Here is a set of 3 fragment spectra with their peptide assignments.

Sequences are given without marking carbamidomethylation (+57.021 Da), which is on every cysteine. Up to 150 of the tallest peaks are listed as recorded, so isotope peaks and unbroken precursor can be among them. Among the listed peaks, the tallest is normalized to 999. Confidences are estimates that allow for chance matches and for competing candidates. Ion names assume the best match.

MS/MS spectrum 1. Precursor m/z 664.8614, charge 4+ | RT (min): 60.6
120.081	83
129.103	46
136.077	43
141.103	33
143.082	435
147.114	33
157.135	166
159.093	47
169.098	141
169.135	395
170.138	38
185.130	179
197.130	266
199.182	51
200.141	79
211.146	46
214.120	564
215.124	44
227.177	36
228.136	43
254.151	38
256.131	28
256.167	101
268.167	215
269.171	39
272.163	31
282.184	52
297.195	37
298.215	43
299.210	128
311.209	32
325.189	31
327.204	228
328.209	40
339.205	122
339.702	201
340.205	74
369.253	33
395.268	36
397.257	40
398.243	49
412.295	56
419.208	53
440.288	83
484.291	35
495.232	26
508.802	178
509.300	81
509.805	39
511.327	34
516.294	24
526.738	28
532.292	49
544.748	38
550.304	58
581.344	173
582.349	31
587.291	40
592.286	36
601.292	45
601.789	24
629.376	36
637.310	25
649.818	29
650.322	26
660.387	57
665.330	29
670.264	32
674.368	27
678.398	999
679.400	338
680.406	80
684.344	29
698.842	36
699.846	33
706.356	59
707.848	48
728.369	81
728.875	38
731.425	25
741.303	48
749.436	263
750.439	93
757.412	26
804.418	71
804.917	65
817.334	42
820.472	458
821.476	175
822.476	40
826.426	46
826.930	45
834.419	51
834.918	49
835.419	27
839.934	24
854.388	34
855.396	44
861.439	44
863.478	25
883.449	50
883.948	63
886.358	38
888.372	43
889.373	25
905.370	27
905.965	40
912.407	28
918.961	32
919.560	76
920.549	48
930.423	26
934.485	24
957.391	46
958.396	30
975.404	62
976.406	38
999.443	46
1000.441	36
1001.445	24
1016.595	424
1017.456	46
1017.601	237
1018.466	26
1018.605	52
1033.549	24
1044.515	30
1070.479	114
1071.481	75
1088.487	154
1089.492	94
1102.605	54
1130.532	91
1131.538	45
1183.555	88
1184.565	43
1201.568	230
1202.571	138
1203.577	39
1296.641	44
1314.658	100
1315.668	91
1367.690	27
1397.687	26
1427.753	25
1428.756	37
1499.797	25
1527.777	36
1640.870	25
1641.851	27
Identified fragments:
m/z 147.114: y1+ +K
m/z 397.257: y3+ +HL
m/z 484.291: y4+ +S
m/z 581.344: y5+ +P
m/z 678.398: y6+ +P
m/z 339.702: y6++
m/z 749.436: y7+ +A
m/z 820.472: y8+ +A
m/z 1016.595: y10+ +PV
m/z 508.802: y10++
m/z 143.082: b2+ +AA
m/z 214.120: b3+ +A
m/z 327.204: b4+ +L
m/z 440.288: b5+ +L
m/z 511.327: b6+ +A
m/z 707.848: b14++
m/z 1527.777: b15+ +L
m/z 129.103: y1-H2O+
m/z 660.387: y6-H2O+
m/z 731.425: y7-H2O+
m/z 698.842: b14-H2O++
m/z 299.210: a4+
m/z 412.295: a5+
m/z 141.103: int(AP-CO)
m/z 157.135: int(AL-CO)
m/z 169.098: int(AP)
m/z 169.135: int(PV-CO)
m/z 185.130: int(AL)
m/z 197.130: int(PV)
m/z 199.182: int(LL-CO)
m/z 211.146: int(LP)
m/z 227.177: int(LL)
m/z 254.151: int(LAS-H2O)
m/z 256.167: int(AAL)
m/z 268.167: int(PVA)
m/z 272.163: int(LAS)
m/z 298.215: int(ALL)
m/z 339.205: int(PVAA)
m/z 369.253: int(AALL)
m/z 419.208: int(PPSH)
m/z 532.292: int(PPSHL)
m/z 120.081: Imm-F
m/z 159.093: Imm-W
m/z 170.138: int(PV-CO) 13C
m/z 215.124: b3+ 13C
m/z 269.171: int(PVA) 13C
m/z 328.209: b4+ 13C
m/z 340.205: y6++ 13C
m/z 509.300: y10++ 13C
m/z 509.805: y10++ 13C2
m/z 582.349: y5+ 13C
m/z 679.400: y6+ 13C
m/z 680.406: y6+ 13C2
m/z 750.439: y7+ 13C
m/z 821.476: y8+ 13C
m/z 822.476: y8+ 13C2
m/z 1017.601: y10+ 13C
m/z 1018.605: y10+ 13C2
ID: AAALLASGDSHWFSLLPVAAPPSHLK
How sure: 99%
Alternative assignments: nothing close
Chemical formula: C124H190N32O33
Precursor mass error: -0.3 ppm
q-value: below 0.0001
Order not shown by the fragments: S7-S14, P17-V18, H24-L25

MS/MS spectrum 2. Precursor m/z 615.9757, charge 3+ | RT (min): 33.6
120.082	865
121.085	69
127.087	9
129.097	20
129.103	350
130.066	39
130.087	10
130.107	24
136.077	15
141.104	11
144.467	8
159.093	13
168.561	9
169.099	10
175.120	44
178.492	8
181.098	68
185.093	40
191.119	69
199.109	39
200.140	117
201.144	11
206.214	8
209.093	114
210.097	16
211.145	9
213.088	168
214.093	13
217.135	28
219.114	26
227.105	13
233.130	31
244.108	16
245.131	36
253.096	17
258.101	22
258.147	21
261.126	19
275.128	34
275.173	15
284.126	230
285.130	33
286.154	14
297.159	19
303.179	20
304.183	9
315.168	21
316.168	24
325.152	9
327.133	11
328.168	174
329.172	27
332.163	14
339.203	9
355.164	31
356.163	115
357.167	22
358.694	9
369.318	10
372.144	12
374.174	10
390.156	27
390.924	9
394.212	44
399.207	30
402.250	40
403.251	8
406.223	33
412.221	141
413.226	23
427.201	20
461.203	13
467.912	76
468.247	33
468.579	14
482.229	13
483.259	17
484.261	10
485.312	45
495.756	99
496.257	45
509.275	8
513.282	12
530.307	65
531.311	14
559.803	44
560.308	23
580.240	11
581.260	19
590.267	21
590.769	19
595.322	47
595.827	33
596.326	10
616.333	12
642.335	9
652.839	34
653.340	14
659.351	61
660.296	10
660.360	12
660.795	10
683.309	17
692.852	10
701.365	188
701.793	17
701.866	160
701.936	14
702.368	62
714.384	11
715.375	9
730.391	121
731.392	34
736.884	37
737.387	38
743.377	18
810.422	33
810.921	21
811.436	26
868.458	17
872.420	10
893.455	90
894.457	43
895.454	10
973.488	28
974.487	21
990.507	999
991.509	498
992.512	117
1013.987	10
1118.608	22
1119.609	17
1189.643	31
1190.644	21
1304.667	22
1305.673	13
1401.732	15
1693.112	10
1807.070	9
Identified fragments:
m/z 175.120: y1+ +R
m/z 303.179: y2+ +Q
m/z 402.250: y3+ +V
m/z 530.307: y4+ +Q
m/z 659.351: y5+ +E
m/z 730.391: y6+ +A
m/z 893.455: y7+ +Y
m/z 990.507: y8+ +P
m/z 495.756: y8++
m/z 1118.608: y9+ +K
m/z 559.803: y9++
m/z 1189.643: y10+ +A
m/z 595.322: y10++
m/z 1304.667: y11+ +D
m/z 652.839: y11++
m/z 1401.732: y12+ +P
m/z 701.365: y12++
m/z 736.884: y13++ +A
m/z 810.422: y14++ +F
m/z 227.105: b2+ +EP
m/z 374.174: b3+ +F
m/z 286.154: y2-NH3+
m/z 513.282: y4-NH3+
m/z 973.488: y8-NH3+
m/z 692.852: y12-NH3++
m/z 209.093: b2-H2O+
m/z 356.163: b3-H2O+
m/z 427.201: b4-H2O+
m/z 199.109: a2+
m/z 141.104: int(AP-CO)
m/z 169.099: int(AP)
m/z 185.093: int(PD-CO)
m/z 191.119: int(FA-CO)
m/z 200.140: int(AK)
m/z 213.088: int(PD)
m/z 217.135: int(PF-CO)
m/z 219.114: int(FA)
m/z 233.130: int(PY-CO)
m/z 245.131: int(PF)
m/z 261.126: int(PY)
m/z 284.126: int(APD)
m/z 315.168: int(DAK)
m/z 316.168: int(PFA)
m/z 332.163: int(PYA)
m/z 355.164: int(APDA)
m/z 412.221: int(PDAK)
m/z 509.275: int(PDAKP)
m/z 120.082: Imm-F
m/z 136.077: Imm-Y
m/z 121.085: Imm-F 13C
m/z 201.144: int(AK) 13C
m/z 210.097: b2-H2O+ 13C
m/z 214.093: int(PD) 13C
m/z 285.130: int(APD) 13C
m/z 304.183: y2+ 13C
m/z 357.167: b3-H2O+ 13C
m/z 403.251: y3+ 13C
m/z 413.226: int(PDAK) 13C
m/z 496.257: y8++ 13C
m/z 531.311: y4+ 13C
m/z 560.308: y9++ 13C
m/z 595.827: y10++ 13C
m/z 596.326: y10++ 13C2
m/z 653.340: y11++ 13C
m/z 660.360: y5+ 13C
m/z 701.866: y12++ 13C
m/z 702.368: y12++ 13C2
m/z 731.392: y6+ 13C
m/z 737.387: y13++ 13C
m/z 810.921: y14++ 13C
m/z 894.457: y7+ 13C
m/z 895.454: y7+ 13C2
m/z 974.487: y8-NH3+ 13C
m/z 991.509: y8+ 13C
m/z 992.512: y8+ 13C2
m/z 1119.609: y9+ 13C
m/z 1190.644: y10+ 13C
m/z 1305.673: y11+ 13C
ID: EPFAPDAKPYAEQVQR
How sure: 99%
Alternative assignments: nothing close
Chemical formula: C83H124N22O26
Precursor mass error: -0.2 ppm
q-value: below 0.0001
Order not shown by the fragments: E1-P2

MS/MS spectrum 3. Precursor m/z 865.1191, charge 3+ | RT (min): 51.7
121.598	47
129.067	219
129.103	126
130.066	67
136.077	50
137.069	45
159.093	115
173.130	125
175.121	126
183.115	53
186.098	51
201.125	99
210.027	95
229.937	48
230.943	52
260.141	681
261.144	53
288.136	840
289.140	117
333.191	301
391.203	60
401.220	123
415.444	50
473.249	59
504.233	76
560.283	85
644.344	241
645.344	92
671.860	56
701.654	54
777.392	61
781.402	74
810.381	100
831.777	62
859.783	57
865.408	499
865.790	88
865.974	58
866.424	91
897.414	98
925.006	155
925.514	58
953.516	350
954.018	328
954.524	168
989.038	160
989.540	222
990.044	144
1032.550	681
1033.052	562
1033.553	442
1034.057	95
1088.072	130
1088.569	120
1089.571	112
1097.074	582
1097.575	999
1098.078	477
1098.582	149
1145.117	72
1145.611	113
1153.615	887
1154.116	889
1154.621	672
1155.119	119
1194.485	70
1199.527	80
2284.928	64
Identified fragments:
m/z 175.121: y1+ +R
m/z 333.191: y3+ +SA
m/z 644.344: y6+ +PVD
m/z 781.402: y7+ +H
m/z 391.203: y7++
m/z 925.006: y17++
m/z 953.516: y18++ +G
m/z 989.038: y19++ +A
m/z 1032.550: y20++ +S
m/z 1097.074: y21++ +E
m/z 1153.615: y22++ +L
m/z 288.136: b2+ +TW
m/z 401.220: b3+ +L
m/z 1088.072: y21-H2O++
m/z 260.141: a2+
m/z 129.067: int(AG)
m/z 173.130: int(SL-CO)
m/z 183.115: int(SL-H2O)
m/z 201.125: int(SL)
m/z 159.093: Imm-W
m/z 261.144: a2+ 13C
m/z 289.140: b2+ 13C
m/z 645.344: y6+ 13C
m/z 925.514: y17++ 13C
m/z 954.018: y18++ 13C
m/z 954.524: y18++ 13C2
m/z 989.540: y19++ 13C
m/z 990.044: y19++ 13C2
m/z 1033.052: y20++ 13C
m/z 1033.553: y20++ 13C2
m/z 1034.057: y20++ 13C3
m/z 1088.569: y21-H2O++ 13C
m/z 1097.575: y21++ 13C
m/z 1098.078: y21++ 13C2
m/z 1098.582: y21++ 13C3
m/z 1154.116: y22++ 13C
m/z 1154.621: y22++ 13C2
m/z 1155.119: y22++ 13C3
ID: TWLESAGSALRPSLLTEHPVDSAR
How sure: 90%
Alternative assignments: nothing close
Chemical formula: C113H181N33O37
Precursor mass error: +2.3 ppm
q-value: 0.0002
Order not shown by the fragments: T1-W2, S8-E17, P19-D21, S22-A23

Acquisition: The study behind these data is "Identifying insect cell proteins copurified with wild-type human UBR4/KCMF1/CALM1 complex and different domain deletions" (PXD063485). The sample is from Trichoplusia ni. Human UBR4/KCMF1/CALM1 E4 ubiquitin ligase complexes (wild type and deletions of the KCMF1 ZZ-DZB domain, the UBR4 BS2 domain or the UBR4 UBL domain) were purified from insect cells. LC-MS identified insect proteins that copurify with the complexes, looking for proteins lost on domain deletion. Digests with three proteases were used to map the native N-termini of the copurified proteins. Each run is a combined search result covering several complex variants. Sample conditions: strain: High Five cells; material: purified recombinant human UBR4/KCMF1/CALM1 complex with copurified insect proteins; extract: HisTrap affinity and size-exclusion purification. Digestion was done with trypsin. The mass spectrometer used was Orbitrap Exploris 480, with HCD as the fragmentation method.